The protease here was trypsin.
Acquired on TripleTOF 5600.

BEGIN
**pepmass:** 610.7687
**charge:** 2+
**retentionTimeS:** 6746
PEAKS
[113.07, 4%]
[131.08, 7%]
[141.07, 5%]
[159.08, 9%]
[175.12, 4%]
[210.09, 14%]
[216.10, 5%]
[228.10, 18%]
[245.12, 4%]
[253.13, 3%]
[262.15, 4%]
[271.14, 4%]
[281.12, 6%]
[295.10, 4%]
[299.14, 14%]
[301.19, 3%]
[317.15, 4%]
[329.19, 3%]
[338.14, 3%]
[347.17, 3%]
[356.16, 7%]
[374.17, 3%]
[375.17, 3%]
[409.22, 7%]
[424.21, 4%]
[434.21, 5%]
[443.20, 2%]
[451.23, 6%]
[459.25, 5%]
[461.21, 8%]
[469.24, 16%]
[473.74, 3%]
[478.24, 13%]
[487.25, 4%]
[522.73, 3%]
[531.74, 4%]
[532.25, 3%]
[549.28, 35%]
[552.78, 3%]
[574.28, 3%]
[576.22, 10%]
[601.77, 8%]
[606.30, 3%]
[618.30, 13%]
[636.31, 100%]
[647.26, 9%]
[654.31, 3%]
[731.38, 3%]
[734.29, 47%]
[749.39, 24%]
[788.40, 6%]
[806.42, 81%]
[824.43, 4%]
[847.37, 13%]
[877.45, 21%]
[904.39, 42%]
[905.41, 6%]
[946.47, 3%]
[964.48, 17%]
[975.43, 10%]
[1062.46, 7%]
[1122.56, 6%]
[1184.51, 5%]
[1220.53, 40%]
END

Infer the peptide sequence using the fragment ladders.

The neutral mass calculated from the precursor m/z 610.7687 and charge 2+ is 1219.523 Da.

y ladder as read from the C-terminus, with water plus a proton (19.018) as the base:
y1 175.12: +156.10 = R
y2 262.15: +87.03 = S
y3 409.22: +147.07 = F
y4 576.22: +167.00 = S(+79.97)
y5 647.26: +71.04 = A
y6 734.29: +87.03 = S
y7 847.37: +113.08 = L/I
y8 904.39: +57.02 = G
y9 975.43: +71.04 = A
y10 1062.46: +87.03 = S
Going from the last y ion to the whole peptide (MH+): 158.07 = tentatively A + S, or G + T, order unknown

Series: b; read from: N-terminus; start: a proton (1.007):
b2 159.08: +158.07 = tentatively A + S, or G + T, order unknown
b4 317.15: +158.07 = tentatively A + S, or G + T, order unknown
b5 374.17: +57.02 = G
b6 487.25: +113.08 = L/I
b7 574.28: +87.03 = S

So far the sequence reads [158.07]SAGLSAS[+79.9663]FSR, with masses in place of the unread parts. Each L may be isoleucine.

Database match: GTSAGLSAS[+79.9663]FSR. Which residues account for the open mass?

158.07: GT, 158.069 by calculation
Whole peptide: calculated 1219.523 Da, measured 1219.523.

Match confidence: 99%
Assignments:
* 175.12 = y1
* 262.15 = y2
* 409.22 = y3
* 576.22 = y4
* 647.26 = y5
* 734.29 = y6
* 847.37 = y7
* 904.39 = y8
* 975.43 = y9
* 1062.46 = y10
* 531.74 = y10 2+
* 159.08 = b2
* 317.15 = b4
* 374.17 = b5
* 487.25 = b6
* 574.28 = b7
* 245.12 = y2-NH3
* 478.24 = y4-H3PO4
* 549.28 = y5-H3PO4
* 636.31 = y6-H3PO4
* 749.39 = y7-H3PO4
* 806.42 = y8-H3PO4
* 877.45 = y9-H3PO4
* 964.48 = y10-H3PO4
* 522.73 = y10-H2O 2+
* 141.07 = b2-H2O
* 228.10 = b3-H2O
* 299.14 = b4-H2O
* 356.16 = b5-H2O
* 469.24 = b6-H2O
* 131.08 = a2
* 459.25 = a6
* 601.77 = precursor-H2O 2+
* 1220.53 = precursor
* 216.10 = internal SAG